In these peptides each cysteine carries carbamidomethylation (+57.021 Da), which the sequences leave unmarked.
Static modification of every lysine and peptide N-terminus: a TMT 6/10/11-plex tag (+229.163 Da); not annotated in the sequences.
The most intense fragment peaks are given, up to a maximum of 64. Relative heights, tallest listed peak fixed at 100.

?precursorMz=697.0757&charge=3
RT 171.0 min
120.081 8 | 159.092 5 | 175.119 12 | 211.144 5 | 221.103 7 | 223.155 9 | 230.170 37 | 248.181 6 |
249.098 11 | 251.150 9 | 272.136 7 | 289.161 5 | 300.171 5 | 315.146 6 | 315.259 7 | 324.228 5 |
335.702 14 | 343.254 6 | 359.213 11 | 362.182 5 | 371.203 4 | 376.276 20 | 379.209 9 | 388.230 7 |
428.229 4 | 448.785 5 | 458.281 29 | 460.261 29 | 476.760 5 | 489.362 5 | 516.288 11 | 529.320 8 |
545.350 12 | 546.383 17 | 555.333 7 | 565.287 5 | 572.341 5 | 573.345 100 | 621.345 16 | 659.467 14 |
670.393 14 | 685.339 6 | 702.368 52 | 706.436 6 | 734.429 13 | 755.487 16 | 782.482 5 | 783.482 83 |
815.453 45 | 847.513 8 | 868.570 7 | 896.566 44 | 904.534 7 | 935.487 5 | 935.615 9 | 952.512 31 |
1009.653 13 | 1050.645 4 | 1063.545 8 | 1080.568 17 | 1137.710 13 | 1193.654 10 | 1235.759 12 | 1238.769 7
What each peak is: 175.12 -> y1, 289.16 -> y2, 388.23 -> y3, 516.29 -> y4, 702.37 -> y5, 815.45 -> y6, 952.51 -> y7, 476.76 -> y7 2+, 1080.57 -> y8, 1193.65 -> y9, 359.21 -> b1, 460.26 -> b2, 573.35 -> b3, 670.39 -> b4, 783.48 -> b5, 896.57 -> b6, 1009.65 -> b7, 1137.71 -> b8, 272.14 -> y2-NH3, 371.20 -> y3-NH3, 685.34 -> y5-NH3, 935.49 -> y7-NH3, 1063.55 -> y8-NH3, 555.33 -> b3-H2O, 545.35 -> a3, 755.49 -> a5, 868.57 -> a6, 211.14 -> int. LP, 223.16 -> int. HL-CO, 251.15 -> int. HL, 300.17 -> int. LW, 315.15 -> int. WQ, 324.23 -> int. LPL, 379.21 -> int. LQH, 428.23 -> int. LWQ, 565.29 -> int. QHLW, 159.09 -> imm. W, 230.17 -> intact tag
Proposed peptide: ETLPLLLQHLWQVNR
Estimated confidence: 99%
Alternative assignments: -
Formula: C94[13C]4H158N25[15N]O24
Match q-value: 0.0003
Taxon: Homo sapiens
Order not fixed by the main ion series: none

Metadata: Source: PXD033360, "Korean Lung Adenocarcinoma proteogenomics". The material is from Homo sapiens. Sample details: material: lung tissue; clinical group: never-smoker lung adenocarcinoma without EGFR or ALK alteration; extract: tryptic peptides, high-pH reversed-phase fraction, global proteome; fraction: 5. Proteins were cut into peptides with trypsin. Fragmentation was carried out by HCD, with Q Exactive as the instrument.